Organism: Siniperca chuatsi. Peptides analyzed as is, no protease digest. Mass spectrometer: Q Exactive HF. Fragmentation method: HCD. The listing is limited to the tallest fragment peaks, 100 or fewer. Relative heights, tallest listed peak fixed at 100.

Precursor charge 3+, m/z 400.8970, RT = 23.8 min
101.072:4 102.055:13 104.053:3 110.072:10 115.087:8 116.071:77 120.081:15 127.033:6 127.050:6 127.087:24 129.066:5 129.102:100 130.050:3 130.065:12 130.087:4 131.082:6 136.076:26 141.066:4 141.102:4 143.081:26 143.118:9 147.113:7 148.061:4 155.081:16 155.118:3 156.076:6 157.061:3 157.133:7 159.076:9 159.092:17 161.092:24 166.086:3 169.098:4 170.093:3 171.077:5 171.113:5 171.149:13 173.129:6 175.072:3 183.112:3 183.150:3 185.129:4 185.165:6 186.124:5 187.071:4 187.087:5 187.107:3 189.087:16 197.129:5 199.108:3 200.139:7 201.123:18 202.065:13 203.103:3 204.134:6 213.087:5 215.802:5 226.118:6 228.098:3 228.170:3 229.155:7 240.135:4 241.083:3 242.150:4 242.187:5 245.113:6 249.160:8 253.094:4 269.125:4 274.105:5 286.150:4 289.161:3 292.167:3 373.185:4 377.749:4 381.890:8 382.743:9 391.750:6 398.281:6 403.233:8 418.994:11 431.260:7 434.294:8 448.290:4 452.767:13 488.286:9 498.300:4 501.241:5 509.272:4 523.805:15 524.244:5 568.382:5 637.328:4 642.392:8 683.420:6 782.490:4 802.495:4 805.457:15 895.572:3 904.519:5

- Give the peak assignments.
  {"y1 +E": 148.061, "y2 +P": 245.113, "y3^2 +K": 187.107, "y5 +LR": 642.392, "y6 +Y": 805.457, "y6^2": 403.233, "y7 +V": 904.519, "y7^2": 452.767, "y8^2 +A": 488.286, "y9^2 +A": 523.805, "y10^3 +P": 381.890, "b2 +GP": 155.081, "b3 +A": 226.118, "y1-H2O": 130.050, "a2": 127.087, "immonium E": 102.055, "immonium Y": 136.076}

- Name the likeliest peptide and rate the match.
  GPAAVYLRKPE
Assignment confidence: 0.99